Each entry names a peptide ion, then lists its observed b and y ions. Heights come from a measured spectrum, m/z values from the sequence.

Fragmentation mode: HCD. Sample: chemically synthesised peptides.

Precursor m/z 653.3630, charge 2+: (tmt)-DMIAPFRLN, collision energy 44
(133.06; 13) y1
(246.14; 5) y2
(345.20; 98) b1
(359.21; 14) y6++
(402.25; 4) y3
(476.24; 96) b2
(530.79; 19) b7++
(587.34; 4) b8++
(589.32; 84) b3
(646.37; 7) y5
(660.36; 100) b4
(717.40; 9) y6
(757.41; 3) b5
(830.49; 3) y7
(904.48; 7) b6
(961.53; 11) y8
(1060.58; 4) b7

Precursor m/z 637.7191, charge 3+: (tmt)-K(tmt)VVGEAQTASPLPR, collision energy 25
(175.12; 10) y1
(241.66; 1) y4++
(272.17; 12) y2
(285.17; 1) y5++
(294.22; 15) b1++
(343.75; 38) b2++
(385.26; 1) y3
(393.29; 98) b3++
(421.80; 19) b4++
(435.25; 3) y8++
(482.31; 31) y4
(486.32; 82) b5++
(521.84; 67) b6++
(569.34; 39) y5
(585.87; 100) b7++
(587.43; 2) b1
(613.33; 3) y12++
(640.38; 32) y6
(671.91; 48) b9++
(686.50; 3) b2
(715.42; 56) b10++
(741.43; 46) y7
(785.56; 3) b3
(820.49; 40) b12++
(869.02; 5) b13++
(869.48; 25) y8
(940.52; 24) y9
(971.63; 6) b5
(1042.67; 7) b6
(1126.59; 32) y11
(1225.65; 11) y12
(1324.72; 5) y13

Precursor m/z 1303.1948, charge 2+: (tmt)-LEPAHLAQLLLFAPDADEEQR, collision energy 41
(175.12; 29) y1
(303.18; 44) y2
(343.25; 56) b1
(432.22; 17) y3
(472.30; 100) b2
(561.26; 66) y4
(569.35; 22) b3
(640.39; 40) b4
(658.40; 3) b10++
(676.29; 5) y5
(747.33; 64) y6
(777.45; 50) b5
(862.35; 4) y7
(890.53; 19) b6
(959.41; 14) y8
(961.57; 14) b7
(1030.44; 10) y9
(1089.63; 16) b8
(1177.51; 8) y10
(1202.71; 7) b9
(1290.60; 8) y11
(1315.79; 5) b10
(1403.68; 5) y12
(1715.86; 3) y15